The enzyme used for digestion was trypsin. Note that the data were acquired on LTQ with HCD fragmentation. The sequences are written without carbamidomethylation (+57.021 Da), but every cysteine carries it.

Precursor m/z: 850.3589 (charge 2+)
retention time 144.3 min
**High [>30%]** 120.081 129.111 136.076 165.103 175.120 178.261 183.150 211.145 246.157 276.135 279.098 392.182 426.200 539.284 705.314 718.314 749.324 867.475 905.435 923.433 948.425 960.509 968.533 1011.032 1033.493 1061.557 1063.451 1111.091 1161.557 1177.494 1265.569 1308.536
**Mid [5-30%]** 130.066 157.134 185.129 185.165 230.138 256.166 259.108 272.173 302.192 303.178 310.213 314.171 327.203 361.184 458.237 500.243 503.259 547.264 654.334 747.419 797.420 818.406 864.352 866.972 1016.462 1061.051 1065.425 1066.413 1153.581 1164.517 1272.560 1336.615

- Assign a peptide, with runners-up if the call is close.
    YDIMNDVMSMGMHR: near certain

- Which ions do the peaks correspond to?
  immonium Y at 136.08 | y_1 at 175.12 | b_2 at 279.10 | b_3 at 392.18 | y_4 at 500.24 | y_6 at 718.31 | y_8 at 948.43 | y_9 at 1063.45 | y_10 at 1177.49 | y_11 at 1308.54